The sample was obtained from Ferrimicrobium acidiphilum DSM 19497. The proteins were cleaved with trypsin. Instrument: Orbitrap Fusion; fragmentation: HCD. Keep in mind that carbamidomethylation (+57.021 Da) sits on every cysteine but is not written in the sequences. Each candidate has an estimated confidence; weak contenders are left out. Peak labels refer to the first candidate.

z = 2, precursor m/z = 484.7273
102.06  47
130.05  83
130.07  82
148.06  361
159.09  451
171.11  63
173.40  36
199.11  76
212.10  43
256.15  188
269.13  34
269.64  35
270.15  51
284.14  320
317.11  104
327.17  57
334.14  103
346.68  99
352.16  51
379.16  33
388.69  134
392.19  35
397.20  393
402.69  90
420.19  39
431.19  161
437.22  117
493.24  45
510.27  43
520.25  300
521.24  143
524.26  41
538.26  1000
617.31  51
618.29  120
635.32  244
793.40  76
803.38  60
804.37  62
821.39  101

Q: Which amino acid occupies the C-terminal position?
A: The residue is glutamate (E).

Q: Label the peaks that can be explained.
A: y1 +E = 148.06, y2 +W = 334.14, y3 +P = 431.19, b2 +TP = 199.11, b3 +A = 270.15, b4 +G = 327.17, b6 +PN = 538.26, b7 +P = 635.32, b8 +W = 821.39, y1-H2O = 130.05, b6-H2O = 520.25, b7-H2O = 617.31, b7-NH3 = 618.29, b8-H2O = 803.38, b8-NH3 = 804.37, a2 = 171.11, a6 = 510.27, a8 = 793.40, internal PN = 212.10, internal PW-CO = 256.15, internal GPN = 269.13, internal PW = 284.14, internal PAGPN = 437.22, immonium E = 102.06, immonium W = 159.09

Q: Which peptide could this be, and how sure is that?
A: TPAGPNPWE - secure

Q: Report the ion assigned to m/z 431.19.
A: m/z 431.19 is labelled y3, which refers to the last 3 residues (PWE), charge 1+.

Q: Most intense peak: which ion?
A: The ion observed at m/z 538.26 is b6. It represents the first 6 residues (TPAGPN), charge 1+.

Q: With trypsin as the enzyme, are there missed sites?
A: No missed cleavages.

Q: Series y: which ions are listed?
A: y1, y2 and y3.